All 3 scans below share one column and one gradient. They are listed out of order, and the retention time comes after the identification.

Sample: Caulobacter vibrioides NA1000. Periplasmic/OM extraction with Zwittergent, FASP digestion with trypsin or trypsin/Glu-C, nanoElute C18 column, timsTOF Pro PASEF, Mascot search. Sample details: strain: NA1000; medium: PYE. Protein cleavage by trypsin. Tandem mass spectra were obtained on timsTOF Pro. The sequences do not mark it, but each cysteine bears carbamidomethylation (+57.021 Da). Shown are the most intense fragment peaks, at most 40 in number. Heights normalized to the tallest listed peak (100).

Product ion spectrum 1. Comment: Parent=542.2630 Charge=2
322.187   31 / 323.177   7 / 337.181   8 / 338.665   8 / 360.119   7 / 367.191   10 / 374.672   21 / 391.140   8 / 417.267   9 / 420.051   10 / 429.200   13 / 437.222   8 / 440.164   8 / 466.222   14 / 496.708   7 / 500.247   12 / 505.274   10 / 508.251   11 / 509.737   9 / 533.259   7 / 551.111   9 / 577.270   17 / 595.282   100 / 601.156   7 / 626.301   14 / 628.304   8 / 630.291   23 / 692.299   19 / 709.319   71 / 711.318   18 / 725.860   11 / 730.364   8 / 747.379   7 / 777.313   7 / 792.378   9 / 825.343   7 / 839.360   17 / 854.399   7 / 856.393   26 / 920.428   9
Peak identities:
y2: 322.187
y4: 508.251
y5: 595.282
y6: 709.319
y7: 856.393
y5-H2O: 577.270
y6-NH3: 692.299
y7-NH3: 839.360
b7-NH3: 630.291
p-H2O++: 533.259
Best candidate: GGIFNSADFR, 0.99
RT (min): 33.9

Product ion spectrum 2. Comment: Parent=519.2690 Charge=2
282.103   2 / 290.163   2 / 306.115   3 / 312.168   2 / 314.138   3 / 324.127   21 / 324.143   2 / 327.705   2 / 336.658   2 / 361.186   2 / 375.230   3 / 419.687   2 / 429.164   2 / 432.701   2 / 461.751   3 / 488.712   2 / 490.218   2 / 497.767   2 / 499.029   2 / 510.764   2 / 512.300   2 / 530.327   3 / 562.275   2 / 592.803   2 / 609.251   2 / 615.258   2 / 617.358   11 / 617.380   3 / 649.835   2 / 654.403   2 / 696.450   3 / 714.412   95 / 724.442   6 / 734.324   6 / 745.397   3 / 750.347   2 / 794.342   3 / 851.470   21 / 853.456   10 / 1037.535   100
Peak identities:
y4: 530.327
y5: 617.358
y6: 714.412
y7: 851.470
y8++: 461.751
b3: 324.127
b7: 750.347
b3-H2O: 306.115
p-NH3++: 510.764
p: 1037.535
Best candidate: DAHPSEILR, 0.99
RT (min): 20.7

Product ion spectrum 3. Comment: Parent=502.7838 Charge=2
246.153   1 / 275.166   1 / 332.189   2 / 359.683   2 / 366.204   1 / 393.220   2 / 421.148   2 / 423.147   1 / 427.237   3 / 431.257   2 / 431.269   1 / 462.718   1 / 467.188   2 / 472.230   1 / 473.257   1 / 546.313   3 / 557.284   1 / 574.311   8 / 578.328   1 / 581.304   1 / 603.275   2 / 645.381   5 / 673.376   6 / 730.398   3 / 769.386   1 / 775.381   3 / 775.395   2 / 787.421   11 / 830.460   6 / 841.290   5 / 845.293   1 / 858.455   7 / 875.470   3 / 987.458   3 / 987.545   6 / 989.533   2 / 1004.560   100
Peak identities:
y3: 275.166
y4: 332.189
y5: 431.257
y6: 578.328
b4: 427.237
b5: 574.311
b6: 673.376
b7: 730.398
b8: 787.421
b9: 858.455
b5-NH3: 557.284
a5: 546.313
a6: 645.381
a9: 830.460
p: 1004.560
Best candidate: RAAQFVGGAK, 0.99
RT (min): 16.0